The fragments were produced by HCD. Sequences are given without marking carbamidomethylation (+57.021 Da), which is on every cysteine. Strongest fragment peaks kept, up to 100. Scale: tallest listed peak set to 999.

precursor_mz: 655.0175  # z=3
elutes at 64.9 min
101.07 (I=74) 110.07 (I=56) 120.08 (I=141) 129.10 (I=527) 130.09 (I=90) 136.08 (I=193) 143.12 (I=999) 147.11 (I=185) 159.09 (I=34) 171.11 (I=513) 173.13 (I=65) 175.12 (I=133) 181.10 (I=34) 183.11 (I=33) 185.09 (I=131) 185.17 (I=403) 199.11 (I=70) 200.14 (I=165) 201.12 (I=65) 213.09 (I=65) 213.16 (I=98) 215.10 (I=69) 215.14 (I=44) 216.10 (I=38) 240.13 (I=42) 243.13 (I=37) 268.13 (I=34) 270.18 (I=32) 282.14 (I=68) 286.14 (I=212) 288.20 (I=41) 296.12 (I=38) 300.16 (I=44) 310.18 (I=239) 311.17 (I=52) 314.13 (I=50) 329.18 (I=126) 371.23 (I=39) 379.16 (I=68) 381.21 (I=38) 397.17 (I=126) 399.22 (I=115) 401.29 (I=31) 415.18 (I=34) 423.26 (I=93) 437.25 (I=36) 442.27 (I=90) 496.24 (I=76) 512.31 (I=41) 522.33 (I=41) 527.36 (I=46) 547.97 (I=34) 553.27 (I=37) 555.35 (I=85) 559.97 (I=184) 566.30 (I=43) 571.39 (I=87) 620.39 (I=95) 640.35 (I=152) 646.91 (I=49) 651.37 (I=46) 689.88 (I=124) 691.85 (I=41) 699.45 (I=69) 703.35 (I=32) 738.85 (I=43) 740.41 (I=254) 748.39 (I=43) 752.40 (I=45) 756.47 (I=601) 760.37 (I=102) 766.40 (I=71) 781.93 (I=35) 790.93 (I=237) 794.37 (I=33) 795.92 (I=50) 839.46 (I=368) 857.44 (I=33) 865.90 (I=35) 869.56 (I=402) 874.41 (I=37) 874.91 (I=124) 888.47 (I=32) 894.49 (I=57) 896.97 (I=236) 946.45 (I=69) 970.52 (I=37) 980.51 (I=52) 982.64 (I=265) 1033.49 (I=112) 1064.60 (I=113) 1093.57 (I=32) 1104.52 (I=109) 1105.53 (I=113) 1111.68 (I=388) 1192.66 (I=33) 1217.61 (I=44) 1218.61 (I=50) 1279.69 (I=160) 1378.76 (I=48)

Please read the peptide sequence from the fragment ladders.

The precursor m/z of 655.0175 at charge 3+ translates to a neutral mass of 1962.031 Da.

y ladder (C-terminus first), start = water + proton (19.018):
y1 147.11: +128.09 = K
y2 310.18: +163.07 = Y
y3 423.26: +113.08 = L/I
y4 522.33: +99.07 = V
y5 651.37: +129.04 = E
y6 766.40: +115.03 = D
y7 894.49: +128.09 = K
y9 1064.60: +170.11 = maybe A + V, or G + L/I; order not shown
y10 1192.66: +128.06 = Q
y11 1279.69: +87.03 = S
y12 1378.76: +99.07 = V
From the last y ion to the whole peptide (MH+): 584.28 = a gap (residues unknown)

The b series goes from the N-terminus, and its starting value is a proton (1.007):
b2 171.11: +170.10 = maybe A + V, or G + L/I; order not shown
b3 286.14: +115.03 = D

Joining the ladders at b 286.14 and y 1378.76: 299.15 = maybe L/I + W; order not shown

From these steps alone: (170.10 Da)D(299.15 Da)VSQ(170.11 Da)KDEVLYK. L stands for leucine or isoleucine, which have the same mass.

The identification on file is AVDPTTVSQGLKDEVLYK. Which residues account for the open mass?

The gap of 170.10 is AV, calculated 170.106.
The gap of 299.15 is PTT, calculated 299.148.
The gap of 170.11 is GL, calculated 170.106.
The whole peptide comes to 1962.031 Da, against 1962.031 measured.

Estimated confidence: 99%
Peak annotations: 147.11 -> y1 | 310.18 -> y2 | 423.26 -> y3 | 522.33 -> y4 | 651.37 -> y5 | 766.40 -> y6 | 894.49 -> y7 | 1064.60 -> y9 | 1192.66 -> y10 | 1279.69 -> y11 | 640.35 -> y11^2 | 1378.76 -> y12 | 689.88 -> y12^2 | 740.41 -> y13^2 | 790.93 -> y14^2 | 839.46 -> y15^2 | 559.97 -> y15^3 | 896.97 -> y16^2 | 171.11 -> b2 | 286.14 -> b3 | 129.10 -> y1-H2O | 130.09 -> y1-NH3 | 748.39 -> y6-H2O | 781.93 -> y14-H2O^2 | 268.13 -> b3-H2O | 143.12 -> a2 | 282.14 -> int(PTT-H2O) | 296.12 -> int(DPT-H2O) | 300.16 -> int(PTT) | 314.13 -> int(DPT) | 399.22 -> int(PTTV) | 415.18 -> int(DPTT) | 101.07 -> imm. Q | 136.08 -> imm. Y